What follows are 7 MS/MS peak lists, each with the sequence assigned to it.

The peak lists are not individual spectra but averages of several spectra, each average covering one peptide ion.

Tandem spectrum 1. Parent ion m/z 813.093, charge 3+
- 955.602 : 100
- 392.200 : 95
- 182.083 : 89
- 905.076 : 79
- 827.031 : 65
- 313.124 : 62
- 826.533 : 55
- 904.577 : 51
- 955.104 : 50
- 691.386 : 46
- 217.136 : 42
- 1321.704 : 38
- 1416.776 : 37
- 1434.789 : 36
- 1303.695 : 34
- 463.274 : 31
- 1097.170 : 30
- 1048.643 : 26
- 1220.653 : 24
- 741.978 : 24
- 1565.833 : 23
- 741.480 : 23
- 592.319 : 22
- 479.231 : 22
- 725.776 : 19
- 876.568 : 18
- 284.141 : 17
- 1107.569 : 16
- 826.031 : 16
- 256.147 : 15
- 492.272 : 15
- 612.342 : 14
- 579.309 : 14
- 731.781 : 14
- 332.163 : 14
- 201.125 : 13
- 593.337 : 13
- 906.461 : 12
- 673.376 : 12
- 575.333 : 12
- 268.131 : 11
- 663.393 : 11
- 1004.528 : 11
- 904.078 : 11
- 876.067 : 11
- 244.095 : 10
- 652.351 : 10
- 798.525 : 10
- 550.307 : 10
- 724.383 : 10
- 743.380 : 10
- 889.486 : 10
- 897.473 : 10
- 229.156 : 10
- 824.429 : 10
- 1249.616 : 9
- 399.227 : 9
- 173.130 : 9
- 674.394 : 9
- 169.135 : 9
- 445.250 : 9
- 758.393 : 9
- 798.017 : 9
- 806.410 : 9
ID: ISPFFVPSTIVNMVAGHLTIMY 0.90
Backbone bonds with an ion: 8 of 21; From protein: 3-oxoacyl-[acyl-carrier-protein] synthase 2 (fabF, P0AAI5)
Fragment assignments:
ion	m/z
a2	173.130
y1	182.083
b2	201.125
y2	313.124
internal SPF	332.163
internal PFF	392.200
internal PSTI	399.227
b4	445.250
internal SPFF	479.231
b5	592.319
internal PSTIVN	612.342
a6	663.393
b6-18	673.376
b6	691.386
y9	1004.528
y11	1249.616

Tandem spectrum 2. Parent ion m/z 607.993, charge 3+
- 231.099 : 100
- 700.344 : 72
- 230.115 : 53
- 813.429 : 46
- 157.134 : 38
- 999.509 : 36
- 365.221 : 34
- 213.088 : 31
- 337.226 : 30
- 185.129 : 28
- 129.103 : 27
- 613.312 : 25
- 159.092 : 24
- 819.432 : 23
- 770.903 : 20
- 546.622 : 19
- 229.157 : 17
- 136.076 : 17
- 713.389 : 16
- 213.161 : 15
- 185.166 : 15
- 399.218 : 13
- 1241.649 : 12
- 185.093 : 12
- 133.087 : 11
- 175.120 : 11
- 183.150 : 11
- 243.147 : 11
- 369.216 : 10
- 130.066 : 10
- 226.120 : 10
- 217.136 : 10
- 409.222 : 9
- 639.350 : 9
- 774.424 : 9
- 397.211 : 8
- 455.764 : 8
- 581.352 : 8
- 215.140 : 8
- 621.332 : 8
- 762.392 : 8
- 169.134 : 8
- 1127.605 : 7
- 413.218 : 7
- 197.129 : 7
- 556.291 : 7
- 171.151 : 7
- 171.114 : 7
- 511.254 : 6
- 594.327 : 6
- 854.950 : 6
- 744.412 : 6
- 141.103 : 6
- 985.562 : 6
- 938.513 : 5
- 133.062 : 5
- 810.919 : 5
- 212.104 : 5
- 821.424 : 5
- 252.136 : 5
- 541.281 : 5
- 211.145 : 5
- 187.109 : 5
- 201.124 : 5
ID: IAPDAINKWLSGFFSR 0.99
Backbone bonds with an ion: 13 of 15; From protein: Uncharacterized protein YcbX (ycbX, P75863)
Fragment assignments:
ion	m/z
a2	157.134
W immonium	159.092
y1	175.120
internal PD-28	185.093
b2	185.129
internal LS	201.124
internal PD	213.088
internal NK	243.147
a4	369.216
b4	397.211
y3	409.222
internal PDAIN	511.254
y14(3+)	546.622
y4	556.291
y5	613.312
y10(2+)	621.332
internal PDAINK	639.350
y6	700.344
y12(2+)	713.389
y13-17(2+)	762.392
y13(2+)	770.903
y14-17(2+)	810.919
y7	813.429
y14(2+)	819.432
y15(2+)	854.950
y8	999.509
y9	1127.605
y10	1241.649

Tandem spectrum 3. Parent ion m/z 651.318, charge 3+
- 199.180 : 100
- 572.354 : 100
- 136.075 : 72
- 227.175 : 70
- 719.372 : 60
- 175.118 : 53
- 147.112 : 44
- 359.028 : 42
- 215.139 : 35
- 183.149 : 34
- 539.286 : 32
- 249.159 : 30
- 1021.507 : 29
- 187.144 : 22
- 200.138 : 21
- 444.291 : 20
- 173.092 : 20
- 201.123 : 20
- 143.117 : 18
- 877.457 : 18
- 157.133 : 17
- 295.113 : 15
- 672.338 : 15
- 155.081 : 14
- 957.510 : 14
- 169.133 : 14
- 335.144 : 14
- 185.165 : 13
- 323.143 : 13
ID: IIVAC[Carbamidomethyl]DAGMGSSAM[Oxidation]GAGVLR 0.90
Backbone bonds with an ion: 7 of 19; From protein: PTS system mannitol-specific EIICBA component (mtlA, P00550)
Fragment assignments:
ion	m/z
y1	175.118
a2	199.180
b2	227.175
y4	444.291
y6	572.354
b6	672.338
y9	877.457
y11-64	957.510
y11	1021.507

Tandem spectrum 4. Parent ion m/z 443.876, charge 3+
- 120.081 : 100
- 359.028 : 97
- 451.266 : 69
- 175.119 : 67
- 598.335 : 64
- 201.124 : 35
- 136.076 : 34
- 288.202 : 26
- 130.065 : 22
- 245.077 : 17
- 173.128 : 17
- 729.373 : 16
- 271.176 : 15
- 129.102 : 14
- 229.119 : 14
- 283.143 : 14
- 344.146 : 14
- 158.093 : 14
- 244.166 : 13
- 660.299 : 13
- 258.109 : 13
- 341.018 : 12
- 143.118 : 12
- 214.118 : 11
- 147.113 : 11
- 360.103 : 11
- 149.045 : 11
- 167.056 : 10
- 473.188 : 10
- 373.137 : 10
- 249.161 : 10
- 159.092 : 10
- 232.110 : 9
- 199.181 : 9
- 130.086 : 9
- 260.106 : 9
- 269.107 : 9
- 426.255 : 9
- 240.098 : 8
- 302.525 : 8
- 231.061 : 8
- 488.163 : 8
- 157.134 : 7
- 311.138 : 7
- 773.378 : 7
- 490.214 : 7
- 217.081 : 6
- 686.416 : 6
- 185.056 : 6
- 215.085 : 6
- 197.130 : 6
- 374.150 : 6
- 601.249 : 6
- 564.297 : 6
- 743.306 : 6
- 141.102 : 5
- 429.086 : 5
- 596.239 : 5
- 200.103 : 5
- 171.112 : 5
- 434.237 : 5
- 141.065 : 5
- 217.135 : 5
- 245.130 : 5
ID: IDDEQMFYLR 0.99
Backbone bonds with an ion: 8 of 9
Fragment assignments:
ion	m/z
F immonium	120.081
Y immonium	136.076
y1-17	158.093
y1	175.119
a2	201.124
internal DE-28	217.081
b2	229.119
internal DD	231.061
internal QM-28	232.110
internal EQ-18	240.098
internal DE	245.077
internal EQ	258.109
internal QM	260.106
y2-17	271.176
internal FY-28	283.143
y2	288.202
internal FY	311.138
b3	344.146
internal DDE	360.103
internal DEQ	373.137
y3-17	434.237
y3	451.266
b4	473.188
internal DDEQ	488.163
y4	598.335
b5	601.249
y5	729.373

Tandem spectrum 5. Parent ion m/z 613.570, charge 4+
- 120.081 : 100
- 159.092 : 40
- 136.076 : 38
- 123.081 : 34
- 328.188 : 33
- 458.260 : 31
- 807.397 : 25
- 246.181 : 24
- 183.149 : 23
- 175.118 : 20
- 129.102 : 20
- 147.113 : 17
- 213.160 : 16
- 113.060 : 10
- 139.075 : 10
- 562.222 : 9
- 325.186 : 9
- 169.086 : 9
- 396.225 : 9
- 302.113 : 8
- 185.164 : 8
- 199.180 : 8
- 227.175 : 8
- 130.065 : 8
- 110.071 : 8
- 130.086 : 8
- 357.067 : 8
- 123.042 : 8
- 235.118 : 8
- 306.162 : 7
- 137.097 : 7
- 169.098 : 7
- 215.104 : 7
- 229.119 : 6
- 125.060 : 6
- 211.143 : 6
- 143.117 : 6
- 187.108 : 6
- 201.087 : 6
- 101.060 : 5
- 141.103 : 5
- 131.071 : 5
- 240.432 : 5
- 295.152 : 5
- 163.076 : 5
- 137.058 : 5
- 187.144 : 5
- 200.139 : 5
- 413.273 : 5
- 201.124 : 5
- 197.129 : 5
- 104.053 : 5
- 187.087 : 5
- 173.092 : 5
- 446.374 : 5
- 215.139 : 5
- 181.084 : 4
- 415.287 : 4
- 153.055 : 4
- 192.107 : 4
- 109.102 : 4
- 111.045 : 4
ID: IDVLIFFWDPLN[Deamidated]AVPHDPDVK 0.90
Backbone bonds with an ion: 6 of 20; From protein: Methylglyoxal synthase (mgsA, P0A731)
Fragment assignments:
ion	m/z
H immonium	110.071
F immonium	120.081
y1-18	129.102
y1-17	130.086
y1	147.113
W immonium	159.092
internal PL-28	183.149
internal VL-28	185.164
internal DV-28	187.108
internal VP	197.129
internal LI-28	199.180
a2	201.124
internal PL	211.143
internal VL	213.160
internal DV	215.104
internal LI	227.175
b2	229.119
internal PH	235.118
y2	246.181
internal WD	302.113
b3	328.188
y4	458.260
internal PHDPD	562.222
y7	807.397

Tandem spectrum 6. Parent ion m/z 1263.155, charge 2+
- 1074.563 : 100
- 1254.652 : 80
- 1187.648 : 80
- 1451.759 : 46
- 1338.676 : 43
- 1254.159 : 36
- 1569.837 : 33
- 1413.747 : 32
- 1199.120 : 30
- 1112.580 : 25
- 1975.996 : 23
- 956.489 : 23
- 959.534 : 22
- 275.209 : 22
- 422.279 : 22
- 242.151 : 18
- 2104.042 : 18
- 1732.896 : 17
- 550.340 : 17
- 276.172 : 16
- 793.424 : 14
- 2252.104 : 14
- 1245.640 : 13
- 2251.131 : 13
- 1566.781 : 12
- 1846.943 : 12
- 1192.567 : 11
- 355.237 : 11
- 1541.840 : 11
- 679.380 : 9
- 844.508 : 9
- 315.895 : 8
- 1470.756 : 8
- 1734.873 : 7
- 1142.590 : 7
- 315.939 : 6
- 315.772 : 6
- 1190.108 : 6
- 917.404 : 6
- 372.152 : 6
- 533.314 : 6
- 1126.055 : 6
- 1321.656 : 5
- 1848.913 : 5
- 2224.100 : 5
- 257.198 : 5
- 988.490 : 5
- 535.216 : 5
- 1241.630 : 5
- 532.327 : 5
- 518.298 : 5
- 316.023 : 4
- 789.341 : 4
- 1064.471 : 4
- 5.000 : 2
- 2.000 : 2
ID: IQLYVARDDLPEGVYNEQFKK 0.99
Backbone bonds with an ion: 17 of 20; From protein: Lysine--tRNA ligase (lysS, P0A8N3)
Fragment assignments:
ion	m/z
b2	242.151
y2-18	257.198
y2	275.209
internal FK	276.172
b3	355.237
internal NEQ	372.152
y3	422.279
b4	518.298
y4-18	532.327
y4-17	533.314
internal YNEQ	535.216
y4	550.340
y5	679.380
y6	793.424
b7	844.508
y7	956.489
b8	959.534
b17(2+)	988.490
b9	1074.563
y9	1112.580
b19(2+)	1126.055
y19(2+)	1142.590
b10	1187.648
b20(2+)	1190.108
y10	1241.630
p-18(2+)	1254.159
p-17(2+)	1254.652
y11-17	1321.656
y11	1338.676
b12	1413.747
y12	1451.759
b13	1470.756
a14	1541.840
y13	1566.781
b14	1569.837
b15	1732.896
b16	1846.943
b17	1975.996
b18	2104.042
b19	2251.131
b19 isotope	2252.104

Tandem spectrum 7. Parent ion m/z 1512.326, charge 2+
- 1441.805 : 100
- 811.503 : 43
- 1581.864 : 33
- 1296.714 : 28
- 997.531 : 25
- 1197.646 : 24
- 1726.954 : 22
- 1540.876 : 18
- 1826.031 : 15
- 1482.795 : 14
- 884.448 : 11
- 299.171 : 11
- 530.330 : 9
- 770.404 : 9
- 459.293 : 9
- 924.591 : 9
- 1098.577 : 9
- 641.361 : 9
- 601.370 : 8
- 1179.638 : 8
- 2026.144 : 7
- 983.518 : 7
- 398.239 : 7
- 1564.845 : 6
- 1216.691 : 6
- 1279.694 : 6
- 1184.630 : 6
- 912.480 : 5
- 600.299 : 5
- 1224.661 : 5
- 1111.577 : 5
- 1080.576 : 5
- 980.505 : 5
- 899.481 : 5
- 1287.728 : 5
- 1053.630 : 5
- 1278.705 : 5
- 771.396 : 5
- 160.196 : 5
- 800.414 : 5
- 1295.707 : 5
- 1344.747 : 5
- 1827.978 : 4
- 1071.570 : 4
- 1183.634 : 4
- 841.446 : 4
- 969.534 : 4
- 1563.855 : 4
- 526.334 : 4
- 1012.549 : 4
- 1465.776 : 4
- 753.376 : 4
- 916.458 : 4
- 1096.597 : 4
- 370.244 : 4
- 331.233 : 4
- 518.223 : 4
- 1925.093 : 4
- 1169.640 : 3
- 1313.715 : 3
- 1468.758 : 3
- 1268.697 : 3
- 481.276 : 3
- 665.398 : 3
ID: IGQVKDEN[Deamidated]ITVVWVPGAYELPLAAGALAK 0.99
Backbone bonds with an ion: 21 of 28; From protein: 6,7-dimethyl-8-ribityllumazine synthase (ribE, P61714)
Fragment assignments:
ion	m/z
b3	299.171
y3	331.233
a4	370.244
b4	398.239
y5	459.293
internal PLAAGA	481.276
internal PGAYE	518.223
b5	526.334
y6	530.330
y7	601.370
b6	641.361
b7-17	753.376
b7	770.404
b7 isotope	771.396
y9	811.503
y10	924.591
b9-18	980.505
y11	1053.630
y23-17(2+)	1183.634
y12	1216.691
b12-18	1279.694
y13	1287.728
y25(2+)	1313.715
y14	1344.747
y15	1441.805
b13-18	1465.776
y16	1540.876
b14-18	1564.845
y17	1726.954
y18	1826.031
y19	1925.093
y20	2026.144

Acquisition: Species sampled: Escherichia coli. MS2 fragmentation method: HCD.